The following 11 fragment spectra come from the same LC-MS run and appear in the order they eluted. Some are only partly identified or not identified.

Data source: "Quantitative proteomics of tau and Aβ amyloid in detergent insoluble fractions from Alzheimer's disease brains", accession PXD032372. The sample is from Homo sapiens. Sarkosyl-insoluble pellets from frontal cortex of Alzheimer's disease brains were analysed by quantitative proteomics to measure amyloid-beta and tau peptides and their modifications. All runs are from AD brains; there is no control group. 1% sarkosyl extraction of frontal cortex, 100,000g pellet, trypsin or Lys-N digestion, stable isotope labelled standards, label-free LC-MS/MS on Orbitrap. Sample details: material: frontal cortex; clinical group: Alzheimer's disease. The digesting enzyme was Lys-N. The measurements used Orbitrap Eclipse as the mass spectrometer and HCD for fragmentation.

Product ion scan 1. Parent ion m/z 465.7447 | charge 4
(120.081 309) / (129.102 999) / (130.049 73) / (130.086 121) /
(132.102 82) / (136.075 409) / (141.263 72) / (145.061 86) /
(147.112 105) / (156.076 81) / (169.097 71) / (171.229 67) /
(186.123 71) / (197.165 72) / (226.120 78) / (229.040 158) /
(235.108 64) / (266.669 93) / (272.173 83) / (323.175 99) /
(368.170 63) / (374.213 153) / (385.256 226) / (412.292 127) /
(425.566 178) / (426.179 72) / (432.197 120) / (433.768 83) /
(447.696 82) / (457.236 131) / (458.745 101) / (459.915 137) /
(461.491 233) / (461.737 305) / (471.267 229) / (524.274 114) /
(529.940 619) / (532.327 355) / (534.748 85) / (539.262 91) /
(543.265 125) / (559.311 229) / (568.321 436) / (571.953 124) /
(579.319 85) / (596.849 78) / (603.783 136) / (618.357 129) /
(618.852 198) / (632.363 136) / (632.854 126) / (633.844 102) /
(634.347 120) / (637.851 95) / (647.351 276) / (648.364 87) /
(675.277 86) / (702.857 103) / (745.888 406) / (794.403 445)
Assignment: KGSPSEVREN(deam)KDFIRP, probable
Fragment ions: 120.081 (immonium F), 169.097 (b2-NH3), 186.123 (b2), 266.669 (y4^2), 272.173 (y2), 385.256 (y3), 425.566 (y10^3), 457.236 (b5), 461.491 (parent-NH3^4), 529.940 (y13^3), 532.327 (y4), 534.748 (b10-NH3^2), 543.265 (b10^2), 637.851 (y10^2), 647.351 (y5), 745.888 (y12^2), 794.403 (y13^2)

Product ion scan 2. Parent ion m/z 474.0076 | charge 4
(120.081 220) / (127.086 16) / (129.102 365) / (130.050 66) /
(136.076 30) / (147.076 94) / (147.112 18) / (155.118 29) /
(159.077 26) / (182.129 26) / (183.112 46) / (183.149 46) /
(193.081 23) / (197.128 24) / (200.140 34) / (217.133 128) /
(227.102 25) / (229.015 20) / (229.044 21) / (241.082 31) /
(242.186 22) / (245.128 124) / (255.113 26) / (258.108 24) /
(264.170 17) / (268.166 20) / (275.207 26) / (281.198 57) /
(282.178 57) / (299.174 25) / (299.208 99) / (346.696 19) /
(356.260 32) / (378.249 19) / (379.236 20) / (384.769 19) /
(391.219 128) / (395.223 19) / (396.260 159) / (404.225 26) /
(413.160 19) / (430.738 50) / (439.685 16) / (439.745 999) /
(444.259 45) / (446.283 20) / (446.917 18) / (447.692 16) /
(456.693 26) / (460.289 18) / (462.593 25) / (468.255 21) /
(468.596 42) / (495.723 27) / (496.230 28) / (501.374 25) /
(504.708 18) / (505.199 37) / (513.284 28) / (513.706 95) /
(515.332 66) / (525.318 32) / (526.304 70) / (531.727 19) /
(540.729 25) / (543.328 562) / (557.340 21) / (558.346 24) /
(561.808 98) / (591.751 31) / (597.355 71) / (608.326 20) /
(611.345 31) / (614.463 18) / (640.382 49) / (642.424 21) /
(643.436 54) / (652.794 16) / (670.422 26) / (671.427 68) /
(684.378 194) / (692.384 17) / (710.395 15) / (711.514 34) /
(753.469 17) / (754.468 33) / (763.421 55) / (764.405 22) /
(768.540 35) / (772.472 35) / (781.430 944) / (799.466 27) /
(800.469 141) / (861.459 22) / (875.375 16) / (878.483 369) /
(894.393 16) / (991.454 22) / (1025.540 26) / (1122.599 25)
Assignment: KHN(deam)EETGDNVGPLIIKK, likely; else KHNEETGDN(deam)VGPLIIKK, unlikely
Localization is not certain.
Fragment ions, assuming the first: 129.102 (y1-H2O), 147.112 (y1), 275.207 (y2), 356.260 (y6^2), 384.769 (y7^2), 447.692 (b8-H2O^2), 456.693 (b8^2), 501.374 (y4), 504.708 (b9-H2O^2), 505.199 (b9-NH3^2), 513.706 (b9^2), 591.751 (b11^2), 614.463 (y5), 692.384 (y13^2), 711.514 (y6), 768.540 (y7)

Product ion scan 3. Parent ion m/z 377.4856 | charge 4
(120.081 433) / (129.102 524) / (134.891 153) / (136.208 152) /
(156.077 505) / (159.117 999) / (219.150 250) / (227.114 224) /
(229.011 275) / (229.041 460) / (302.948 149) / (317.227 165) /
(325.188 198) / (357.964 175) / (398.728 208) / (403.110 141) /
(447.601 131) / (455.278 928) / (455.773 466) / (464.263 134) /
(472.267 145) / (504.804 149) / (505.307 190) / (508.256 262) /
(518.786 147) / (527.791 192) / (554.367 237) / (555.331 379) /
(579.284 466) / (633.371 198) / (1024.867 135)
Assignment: KIGVTVLSRIH(cam)AR, unlikely
Fragment ions: 398.728 (y6^2), 504.804 (y8^2), 505.307 (y8^2 13C), 555.331 (y9^2), 633.371 (y11^2)

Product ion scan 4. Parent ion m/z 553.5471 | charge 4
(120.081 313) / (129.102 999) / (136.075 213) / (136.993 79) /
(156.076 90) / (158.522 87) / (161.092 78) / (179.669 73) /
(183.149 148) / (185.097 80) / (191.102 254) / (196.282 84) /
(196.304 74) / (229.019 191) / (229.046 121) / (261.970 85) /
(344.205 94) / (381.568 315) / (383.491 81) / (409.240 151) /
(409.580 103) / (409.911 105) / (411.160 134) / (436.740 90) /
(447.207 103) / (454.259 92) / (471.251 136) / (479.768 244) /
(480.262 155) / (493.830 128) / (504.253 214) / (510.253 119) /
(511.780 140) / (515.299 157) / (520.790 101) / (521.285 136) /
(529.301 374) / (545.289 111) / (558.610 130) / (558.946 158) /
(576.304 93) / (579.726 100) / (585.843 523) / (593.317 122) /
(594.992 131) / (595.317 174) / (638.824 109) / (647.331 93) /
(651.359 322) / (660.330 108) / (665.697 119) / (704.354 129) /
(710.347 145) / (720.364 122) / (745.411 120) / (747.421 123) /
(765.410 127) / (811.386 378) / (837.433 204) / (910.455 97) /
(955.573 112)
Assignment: GKC(cam)RSAGIKVIMVTGDHPITA, possible; else KC(cam)RSAGIK(cam)VIMVTGDHPITA, possible
Different peptides fit this precursor.
Fragment ions, assuming the first: 191.102 (y2), 411.160 (internal-TGDH), 471.251 (b9-NH3^2), 479.768 (b9^2), 520.790 (b10-NH3^2), 529.301 (b10^2), 585.843 (b11^2), 651.359 (b12^2), 660.330 (b6), 710.347 (y7), 811.386 (y8), 837.433 (b16^2), 910.455 (y9)

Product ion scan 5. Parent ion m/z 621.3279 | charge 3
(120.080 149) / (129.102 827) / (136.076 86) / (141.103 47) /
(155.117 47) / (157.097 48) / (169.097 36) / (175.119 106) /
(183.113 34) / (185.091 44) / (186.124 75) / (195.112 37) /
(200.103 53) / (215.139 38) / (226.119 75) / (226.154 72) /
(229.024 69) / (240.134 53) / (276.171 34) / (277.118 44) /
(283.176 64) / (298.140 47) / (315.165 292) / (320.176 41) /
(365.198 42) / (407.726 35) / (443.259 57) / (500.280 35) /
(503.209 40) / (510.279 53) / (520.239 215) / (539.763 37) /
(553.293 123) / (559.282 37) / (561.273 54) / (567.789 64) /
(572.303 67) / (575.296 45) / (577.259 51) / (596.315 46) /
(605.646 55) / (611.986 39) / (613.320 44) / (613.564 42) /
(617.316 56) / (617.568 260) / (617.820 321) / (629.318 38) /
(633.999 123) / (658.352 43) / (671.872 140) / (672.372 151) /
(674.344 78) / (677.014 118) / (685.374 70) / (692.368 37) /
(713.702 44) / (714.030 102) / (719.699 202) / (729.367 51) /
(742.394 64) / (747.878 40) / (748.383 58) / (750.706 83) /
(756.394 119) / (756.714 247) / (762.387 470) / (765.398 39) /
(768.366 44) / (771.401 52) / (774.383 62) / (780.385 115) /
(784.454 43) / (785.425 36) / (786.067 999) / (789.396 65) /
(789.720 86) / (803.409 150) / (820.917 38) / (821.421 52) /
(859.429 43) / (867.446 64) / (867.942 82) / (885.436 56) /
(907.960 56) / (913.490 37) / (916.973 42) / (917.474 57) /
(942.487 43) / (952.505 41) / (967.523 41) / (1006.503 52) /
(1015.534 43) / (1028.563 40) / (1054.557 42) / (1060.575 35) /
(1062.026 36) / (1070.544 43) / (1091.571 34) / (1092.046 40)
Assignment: KFEDPK(cam)FEVIEKPQA, unlikely; else KFEDPKFE(cam)VIEKPQA, unlikely
Localization is not certain.
Fragment ions, assuming the first: 120.080 (immonium F), 200.103 (y2-H2O), 276.171 (b2), 298.140 (y3-NH3), 315.165 (y3), 443.259 (y4), 503.209 (b4-NH3), 520.239 (b4), 539.763 (b8^2), 572.303 (y5), 671.872 (y11^2), 672.372 (y11^2 13C), 685.374 (y6), 765.398 (b12-H2O^2), 784.454 (y7), 867.446 (y14^2), 867.942 (y14^2 13C), 913.490 (y8), 1060.575 (y9)

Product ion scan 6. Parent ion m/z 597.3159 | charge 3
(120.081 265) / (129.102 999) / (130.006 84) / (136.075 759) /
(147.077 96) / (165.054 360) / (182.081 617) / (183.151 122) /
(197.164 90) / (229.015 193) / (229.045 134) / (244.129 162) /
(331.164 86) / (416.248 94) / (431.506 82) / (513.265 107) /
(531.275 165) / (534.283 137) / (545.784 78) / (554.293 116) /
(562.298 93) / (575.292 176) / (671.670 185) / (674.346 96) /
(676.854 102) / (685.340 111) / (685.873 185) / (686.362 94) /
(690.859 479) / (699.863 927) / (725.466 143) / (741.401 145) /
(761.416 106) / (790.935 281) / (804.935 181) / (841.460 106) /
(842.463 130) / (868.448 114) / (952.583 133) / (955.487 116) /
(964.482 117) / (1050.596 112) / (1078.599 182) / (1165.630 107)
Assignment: KSDISPLTPRESSPLY, probable
Fragment ions: 136.075 (immonium Y), 182.081 (y1), 331.164 (b3), 513.265 (b5-H2O), 531.275 (b5), 690.859 (b13-H2O^2), 699.863 (b13^2), 741.401 (b7), 804.935 (b15^2), 842.463 (b8), 1078.599 (b10-NH3)

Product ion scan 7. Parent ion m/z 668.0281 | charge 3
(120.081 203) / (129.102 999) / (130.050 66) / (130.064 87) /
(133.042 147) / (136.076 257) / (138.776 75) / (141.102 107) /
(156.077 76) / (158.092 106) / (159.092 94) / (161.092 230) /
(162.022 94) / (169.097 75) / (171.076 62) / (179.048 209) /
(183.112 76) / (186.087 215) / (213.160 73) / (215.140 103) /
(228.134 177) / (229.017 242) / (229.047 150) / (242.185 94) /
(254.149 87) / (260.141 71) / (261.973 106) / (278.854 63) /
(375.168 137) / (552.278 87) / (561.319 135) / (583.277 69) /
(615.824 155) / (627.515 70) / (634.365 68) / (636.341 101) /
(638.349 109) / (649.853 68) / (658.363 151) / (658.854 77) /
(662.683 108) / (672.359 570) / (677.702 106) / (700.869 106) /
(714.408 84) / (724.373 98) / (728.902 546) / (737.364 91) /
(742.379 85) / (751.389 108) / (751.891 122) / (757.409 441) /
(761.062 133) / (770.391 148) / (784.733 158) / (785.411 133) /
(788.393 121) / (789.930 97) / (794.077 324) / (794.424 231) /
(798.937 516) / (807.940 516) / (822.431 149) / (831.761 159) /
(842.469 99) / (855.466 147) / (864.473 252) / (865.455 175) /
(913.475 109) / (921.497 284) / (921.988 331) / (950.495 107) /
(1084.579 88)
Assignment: KMN(deam)GRKQSLGELIGTLNAA, probable
Fragment ions: 161.092 (y2), 260.141 (b2), 375.168 (b3), 615.824 (b11^2), 672.359 (b12^2), 728.902 (b13^2), 757.409 (b14^2), 798.937 (b15-H2O^2), 807.940 (b15^2), 855.466 (b16-H2O^2), 864.473 (b16^2), 913.475 (b8-H2O), 921.497 (b17^2)

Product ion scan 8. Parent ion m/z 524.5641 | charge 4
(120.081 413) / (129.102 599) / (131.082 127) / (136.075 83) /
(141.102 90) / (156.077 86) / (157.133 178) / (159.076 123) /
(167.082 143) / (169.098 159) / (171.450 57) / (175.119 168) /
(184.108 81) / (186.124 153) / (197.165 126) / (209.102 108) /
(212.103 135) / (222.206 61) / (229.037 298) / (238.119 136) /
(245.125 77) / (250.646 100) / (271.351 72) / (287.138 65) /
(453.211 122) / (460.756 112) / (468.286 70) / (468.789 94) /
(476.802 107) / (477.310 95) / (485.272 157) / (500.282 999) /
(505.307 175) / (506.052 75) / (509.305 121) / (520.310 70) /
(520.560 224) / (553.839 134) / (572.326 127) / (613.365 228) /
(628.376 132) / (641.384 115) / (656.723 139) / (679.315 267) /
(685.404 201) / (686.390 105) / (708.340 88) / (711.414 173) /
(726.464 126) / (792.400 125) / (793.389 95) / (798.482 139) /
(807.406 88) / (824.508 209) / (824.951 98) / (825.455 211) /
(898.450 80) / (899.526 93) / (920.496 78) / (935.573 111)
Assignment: KINIRVLDPFTIK(cam)PLDR, possible
Fragment ions: 120.081 (immonium F), 175.119 (y1), 250.646 (y4^2), 468.286 (b8-NH3^2), 476.802 (b8^2), 500.282 (y4), 520.310 (parent-NH3^4), 572.326 (y9^2), 685.404 (y5), 686.390 (y11^2), 798.482 (y6), 899.526 (y7), 935.573 (b8-NH3)

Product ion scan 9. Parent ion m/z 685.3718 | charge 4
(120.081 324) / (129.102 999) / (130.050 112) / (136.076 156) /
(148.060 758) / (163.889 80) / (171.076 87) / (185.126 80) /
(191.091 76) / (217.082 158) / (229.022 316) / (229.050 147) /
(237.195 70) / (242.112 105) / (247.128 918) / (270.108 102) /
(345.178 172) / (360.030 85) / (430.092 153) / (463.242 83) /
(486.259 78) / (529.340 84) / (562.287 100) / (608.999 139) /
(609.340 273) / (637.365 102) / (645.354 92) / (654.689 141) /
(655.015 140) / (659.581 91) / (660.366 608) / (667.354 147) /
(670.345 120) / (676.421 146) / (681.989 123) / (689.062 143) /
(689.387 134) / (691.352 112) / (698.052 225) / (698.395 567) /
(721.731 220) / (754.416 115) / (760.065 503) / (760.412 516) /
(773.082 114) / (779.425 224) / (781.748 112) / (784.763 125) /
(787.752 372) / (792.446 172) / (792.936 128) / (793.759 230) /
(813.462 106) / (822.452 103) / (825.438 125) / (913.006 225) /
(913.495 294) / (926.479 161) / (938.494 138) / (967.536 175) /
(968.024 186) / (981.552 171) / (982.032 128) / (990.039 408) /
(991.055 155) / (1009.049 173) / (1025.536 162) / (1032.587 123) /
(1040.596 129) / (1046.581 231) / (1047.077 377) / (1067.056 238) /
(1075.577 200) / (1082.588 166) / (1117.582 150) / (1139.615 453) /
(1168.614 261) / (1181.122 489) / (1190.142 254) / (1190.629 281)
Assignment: KTN(deam)GITPRRWLLLC(cam)NPGLADTIVE, likely
Fragment ions: 130.050 (y1-H2O), 148.060 (y1), 247.128 (y2), 345.178 (b3), 608.999 (b15^3), 660.366 (b17^3), 698.052 (b18^3), 721.731 (b19^3), 760.065 (b20^3), 760.412 (y7), 793.759 (b21^3), 913.006 (b15^2), 913.495 (parent^3), 926.479 (y16-H2O^2), 990.039 (b17^2), 1046.581 (b18^2), 1047.077 (b18^2 13C), 1139.615 (b20^2), 1181.122 (b21-H2O^2), 1190.142 (b21^2)

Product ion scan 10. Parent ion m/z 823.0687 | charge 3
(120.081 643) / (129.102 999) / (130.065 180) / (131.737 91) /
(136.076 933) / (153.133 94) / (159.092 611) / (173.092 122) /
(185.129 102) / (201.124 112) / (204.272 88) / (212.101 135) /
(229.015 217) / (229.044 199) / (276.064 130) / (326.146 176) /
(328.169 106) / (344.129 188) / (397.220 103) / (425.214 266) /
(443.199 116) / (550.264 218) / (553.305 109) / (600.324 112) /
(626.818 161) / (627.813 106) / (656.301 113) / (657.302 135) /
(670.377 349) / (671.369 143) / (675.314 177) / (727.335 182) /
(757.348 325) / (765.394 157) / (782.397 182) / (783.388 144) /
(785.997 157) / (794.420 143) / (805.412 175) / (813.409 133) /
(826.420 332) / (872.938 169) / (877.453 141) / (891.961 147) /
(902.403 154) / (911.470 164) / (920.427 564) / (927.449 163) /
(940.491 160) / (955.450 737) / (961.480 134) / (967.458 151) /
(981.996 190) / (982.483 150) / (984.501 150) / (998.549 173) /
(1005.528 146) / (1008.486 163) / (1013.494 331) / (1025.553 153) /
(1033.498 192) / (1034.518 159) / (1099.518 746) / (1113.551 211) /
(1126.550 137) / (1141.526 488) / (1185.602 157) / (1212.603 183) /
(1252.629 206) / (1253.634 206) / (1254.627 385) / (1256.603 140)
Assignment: KLAEEVPMDVASYLYTGDSHQL with an M+1 precursor, probable
Fragment ions: 136.076 (immonium Y), 328.169 (internal-VPM), 344.129 (internal-PMD), 397.220 (y3), 443.199 (internal-VPMD), 553.305 (b5-H2O), 626.818 (b12-H2O^2), 656.301 (y6), 657.302 (y6 13C), 670.377 (b6), 757.348 (y7), 902.403 (y8-H2O), 1013.494 (b9), 1033.498 (y9), 1252.629 (b12-H2O), 1253.634 (b12-H2O 13C)

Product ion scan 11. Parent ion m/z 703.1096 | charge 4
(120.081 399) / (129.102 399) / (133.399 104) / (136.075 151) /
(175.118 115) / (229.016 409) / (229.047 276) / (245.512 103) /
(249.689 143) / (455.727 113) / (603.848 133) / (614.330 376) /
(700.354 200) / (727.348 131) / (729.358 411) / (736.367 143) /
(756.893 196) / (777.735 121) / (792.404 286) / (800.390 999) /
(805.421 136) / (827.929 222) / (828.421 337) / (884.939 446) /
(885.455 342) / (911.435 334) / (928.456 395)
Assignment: KLLNN(deam)GDKWEAEIAANIQADYLYR, likely; else KLLN(deam)NGDKWEAEIAANIQADYLYR, unlikely
Localization is not certain.
Fragment ions, assuming the first: 136.075 (immonium Y), 175.118 (y1), 455.727 (y7-H2O^2), 614.330 (y4), 700.354 (b12^2), 729.358 (y5), 756.893 (b13^2), 792.404 (b14^2), 800.390 (y6), 827.929 (b15^2), 884.939 (b16^2), 911.435 (y7-NH3), 928.456 (y7)